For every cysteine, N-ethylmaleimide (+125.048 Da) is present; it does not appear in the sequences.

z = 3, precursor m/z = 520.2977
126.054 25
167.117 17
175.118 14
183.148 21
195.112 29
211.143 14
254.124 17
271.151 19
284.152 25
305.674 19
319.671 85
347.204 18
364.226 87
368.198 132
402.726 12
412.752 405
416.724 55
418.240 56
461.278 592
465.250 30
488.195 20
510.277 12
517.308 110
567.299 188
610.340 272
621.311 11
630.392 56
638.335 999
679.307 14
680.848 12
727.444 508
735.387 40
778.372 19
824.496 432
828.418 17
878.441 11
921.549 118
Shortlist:
#1 NRPAAGAPPPIVAATR [0.99]
Formula: C68H115N23O19; Theoretical neutral mass: 1557.8740 Da; Precursor error: -1.7 ppm; Measured neutral mass: 1557.871 Da
Peak identities:
126.054 25 unassigned
167.117 17 int. PP-CO
175.118 14 y1
183.148 21 int. PI-CO
195.112 29 int. PP
211.143 14 int. PI
254.124 17 b2-NH3
271.151 19 b2
284.152 25 b6++
305.674 19 unassigned
319.671 85 b7++
347.204 18 y3
364.226 87 y7++
368.198 132 unassigned
402.726 12 unassigned
412.752 405 y8++
416.724 55 b9++
418.240 56 y4
461.278 592 y9++
465.250 30 b10++
488.195 20 unassigned
510.277 12 b5
517.308 110 y5
567.299 188 b6
610.340 272 a7
621.311 11 b7-NH3
630.392 56 y6
638.335 999 b7
679.307 14 unassigned
680.848 12 unassigned
727.444 508 y7
735.387 40 b8
778.372 19 unassigned
824.496 432 y8
828.418 17 unassigned
878.441 11 unassigned
921.549 118 y9

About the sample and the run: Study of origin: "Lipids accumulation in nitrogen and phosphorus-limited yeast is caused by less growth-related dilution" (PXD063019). The study's record names Yarrowia lipolytica and Rhodotorula toruloides. enzyme=trypsin. Peptides were fragmented with HCD.